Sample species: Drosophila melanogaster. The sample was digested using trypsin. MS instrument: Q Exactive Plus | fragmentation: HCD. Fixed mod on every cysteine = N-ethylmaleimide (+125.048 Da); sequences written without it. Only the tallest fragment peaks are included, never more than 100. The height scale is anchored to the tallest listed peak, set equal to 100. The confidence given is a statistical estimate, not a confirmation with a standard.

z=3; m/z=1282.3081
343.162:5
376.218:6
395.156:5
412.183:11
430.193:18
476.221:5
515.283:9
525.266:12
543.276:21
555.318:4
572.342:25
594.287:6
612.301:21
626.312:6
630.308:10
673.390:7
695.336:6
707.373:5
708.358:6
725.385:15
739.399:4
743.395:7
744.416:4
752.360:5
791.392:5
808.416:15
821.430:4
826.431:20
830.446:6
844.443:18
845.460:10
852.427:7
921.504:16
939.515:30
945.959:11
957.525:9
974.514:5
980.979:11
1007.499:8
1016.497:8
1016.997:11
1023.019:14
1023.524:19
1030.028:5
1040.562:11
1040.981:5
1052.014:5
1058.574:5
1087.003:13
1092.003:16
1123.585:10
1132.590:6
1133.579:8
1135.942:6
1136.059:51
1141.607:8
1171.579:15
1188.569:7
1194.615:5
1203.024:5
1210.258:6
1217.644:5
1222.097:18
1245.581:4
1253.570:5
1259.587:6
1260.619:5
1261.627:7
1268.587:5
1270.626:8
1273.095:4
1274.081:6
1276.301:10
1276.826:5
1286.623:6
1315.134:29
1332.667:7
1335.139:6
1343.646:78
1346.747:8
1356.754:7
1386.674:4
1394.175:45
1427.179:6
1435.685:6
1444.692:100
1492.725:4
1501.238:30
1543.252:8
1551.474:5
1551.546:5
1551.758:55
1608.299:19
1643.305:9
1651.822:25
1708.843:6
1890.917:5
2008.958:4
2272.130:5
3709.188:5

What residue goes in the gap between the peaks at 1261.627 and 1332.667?
The difference is 71.040, which corresponds to alanine (A), residue mass 71.037.

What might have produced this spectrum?
1. SLNDLSLTITTGGETAPAAAAGEGGEKAESAETATPVQTK - 0.99

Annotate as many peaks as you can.
343.162 int. LND, 376.218 y3+, 412.183 b4-H2O+, 430.193 b4+, 515.283 a5+, 525.266 b5-H2O+, 543.276 b5+, 555.318 y5-NH3+, 572.342 y5+, 612.301 b6-H2O+, 630.308 b6+, 673.390 y6+, 725.385 b7-H2O+, 743.395 b7+, 826.431 b8-H2O+, 844.443 b8+, 852.427 y17++, 939.515 b9-H2O+, 957.525 b9+, 974.514 y9+, 980.979 y20++, 1007.499 y21-H2O++, 1016.497 y21++, 1016.997 y21++ isotope, 1040.562 b10-H2O+, 1052.014 y22++, 1058.574 b10+, 1132.590 y11+, 1136.059 y24++, 1141.607 b11-H2O+, 1171.579 y25++, 1222.097 y26++, 1261.627 y12+, 1276.301 precursor-H2O+++, 1286.623 y27++, 1315.134 y28++, 1332.667 y13+, 1335.139 y29-NH3++, 1343.646 y29++, 1394.175 y30++, 1435.685 y31-H2O++, 1444.692 y31++, 1492.725 y32-NH3++, 1501.238 y32++, 1543.252 y33-NH3++, 1551.758 y33++, 1608.299 y34++, 1643.305 y35-NH3++, 1651.822 y35++

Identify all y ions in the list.
y3, y5, y6, y9, y11, y12, y13, y17, y20, y21, y22, y24, y25, y26, y27, y28, y29, y30, y31, y32, y33, y34 and y35.

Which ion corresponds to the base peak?
The peak at m/z 1444.692 is the ion y31++, which here means the last 31 residues (TTGGETAPAAAAGEGGEKAESAETATPVQTK), charge 2+.